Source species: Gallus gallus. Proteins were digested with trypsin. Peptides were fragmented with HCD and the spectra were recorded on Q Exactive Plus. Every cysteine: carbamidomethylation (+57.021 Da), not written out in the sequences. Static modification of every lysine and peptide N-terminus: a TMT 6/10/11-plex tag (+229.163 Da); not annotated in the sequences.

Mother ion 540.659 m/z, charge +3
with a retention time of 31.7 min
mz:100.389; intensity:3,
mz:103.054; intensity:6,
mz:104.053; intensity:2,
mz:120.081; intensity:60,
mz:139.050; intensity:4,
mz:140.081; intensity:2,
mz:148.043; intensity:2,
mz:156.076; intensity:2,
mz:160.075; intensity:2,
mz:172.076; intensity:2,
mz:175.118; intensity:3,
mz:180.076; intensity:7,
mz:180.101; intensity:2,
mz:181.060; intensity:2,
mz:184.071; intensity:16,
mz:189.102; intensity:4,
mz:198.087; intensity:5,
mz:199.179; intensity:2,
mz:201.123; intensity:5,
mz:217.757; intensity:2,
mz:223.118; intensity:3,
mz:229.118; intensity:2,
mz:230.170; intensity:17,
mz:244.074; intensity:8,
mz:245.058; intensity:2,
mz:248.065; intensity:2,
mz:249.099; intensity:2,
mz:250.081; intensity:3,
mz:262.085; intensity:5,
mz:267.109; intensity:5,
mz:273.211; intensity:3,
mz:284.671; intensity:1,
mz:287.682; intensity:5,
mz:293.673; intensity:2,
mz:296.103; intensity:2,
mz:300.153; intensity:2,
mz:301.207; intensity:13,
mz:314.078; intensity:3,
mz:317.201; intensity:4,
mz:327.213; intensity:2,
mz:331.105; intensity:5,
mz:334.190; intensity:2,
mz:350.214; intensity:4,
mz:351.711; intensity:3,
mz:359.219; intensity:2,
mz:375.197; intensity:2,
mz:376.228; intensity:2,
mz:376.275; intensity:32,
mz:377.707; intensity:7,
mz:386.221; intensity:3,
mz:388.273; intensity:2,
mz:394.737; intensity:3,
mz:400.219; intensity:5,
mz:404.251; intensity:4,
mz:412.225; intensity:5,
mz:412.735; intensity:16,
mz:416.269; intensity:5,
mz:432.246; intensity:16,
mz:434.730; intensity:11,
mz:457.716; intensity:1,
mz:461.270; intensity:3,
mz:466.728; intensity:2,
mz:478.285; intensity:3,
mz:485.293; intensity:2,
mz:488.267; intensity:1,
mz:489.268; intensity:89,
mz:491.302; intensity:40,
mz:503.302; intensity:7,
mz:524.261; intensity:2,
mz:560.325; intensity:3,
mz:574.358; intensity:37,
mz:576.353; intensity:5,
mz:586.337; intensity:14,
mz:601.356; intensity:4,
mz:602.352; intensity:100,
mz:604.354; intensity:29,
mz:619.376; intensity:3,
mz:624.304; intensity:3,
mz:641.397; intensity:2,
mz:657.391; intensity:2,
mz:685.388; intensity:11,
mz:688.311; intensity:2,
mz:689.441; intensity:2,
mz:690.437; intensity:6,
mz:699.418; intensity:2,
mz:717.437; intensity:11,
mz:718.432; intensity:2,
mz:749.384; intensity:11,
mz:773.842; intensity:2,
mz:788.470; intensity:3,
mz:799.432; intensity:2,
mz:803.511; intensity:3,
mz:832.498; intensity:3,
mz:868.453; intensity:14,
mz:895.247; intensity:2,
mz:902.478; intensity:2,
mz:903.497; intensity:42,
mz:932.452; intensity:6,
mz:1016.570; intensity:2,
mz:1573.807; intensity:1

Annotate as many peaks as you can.
230.170 [intact tag], 300.153 [internal-IAD], 317.201 [b_1], 376.275 [y_1], 388.273 [a_2], 416.269 [b_2], 485.293 [b_3-H2O], 491.302 [y_2], 503.302 [b_3], 576.353 [a_4], 586.337 [b_4-H2O], 604.354 [b_4], 689.441 [a_5], 699.418 [b_5-H2O], 717.437 [b_5], 788.470 [b_6], 832.498 [y_5], 903.497 [b_7], 1016.570 [b_8]

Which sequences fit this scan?
SVSTIADLLDK
How sure: 99%
Could also be: none found

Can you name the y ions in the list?
y1, y2 and y5.

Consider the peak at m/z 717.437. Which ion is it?
The m/z 717.437 peak is b_5, meaning the first 5 residues (SVSTI), charge 1+.

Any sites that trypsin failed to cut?
No site was missed.